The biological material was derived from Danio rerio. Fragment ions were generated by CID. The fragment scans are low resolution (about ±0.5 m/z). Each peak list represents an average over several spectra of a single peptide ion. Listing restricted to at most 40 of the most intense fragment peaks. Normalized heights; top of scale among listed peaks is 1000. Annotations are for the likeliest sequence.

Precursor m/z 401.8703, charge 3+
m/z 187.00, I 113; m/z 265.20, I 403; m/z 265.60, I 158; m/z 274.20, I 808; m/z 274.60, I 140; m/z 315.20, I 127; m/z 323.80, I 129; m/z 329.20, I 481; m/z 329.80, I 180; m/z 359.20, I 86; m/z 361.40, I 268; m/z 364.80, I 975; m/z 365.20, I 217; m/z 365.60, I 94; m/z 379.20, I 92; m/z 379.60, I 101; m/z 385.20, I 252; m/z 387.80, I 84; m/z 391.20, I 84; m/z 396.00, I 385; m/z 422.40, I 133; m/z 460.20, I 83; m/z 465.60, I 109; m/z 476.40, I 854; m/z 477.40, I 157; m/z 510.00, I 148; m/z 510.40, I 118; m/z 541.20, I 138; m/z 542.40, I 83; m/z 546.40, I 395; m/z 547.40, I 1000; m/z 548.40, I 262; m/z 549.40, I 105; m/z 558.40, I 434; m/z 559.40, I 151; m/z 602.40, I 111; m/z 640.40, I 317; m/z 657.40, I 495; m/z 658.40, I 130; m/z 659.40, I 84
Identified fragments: 274.20 y2; 361.40 y3; 476.40 y4; 547.40 y5; 323.80 y6++; 510.00 y10++; 558.40 b6; 657.40 b7; 329.20 b7++; 364.80 b8++; 422.40 b9++; 396.00 p-H2O+++; 477.40 y4 iso1; 548.40 y5 iso1; 559.40 b6 iso1; 658.40 b7 iso1
Assignment: ANVSDAVADSVR
Posterior probability: 99%
Other candidates: none found
Elemental formula: C48H82N16O20; Protein match: Triosephosphate isomerase A (tpi1a, Q1MTI4); Residues whose order the peaks leave open: A1-N2, V3-A6, V11-R12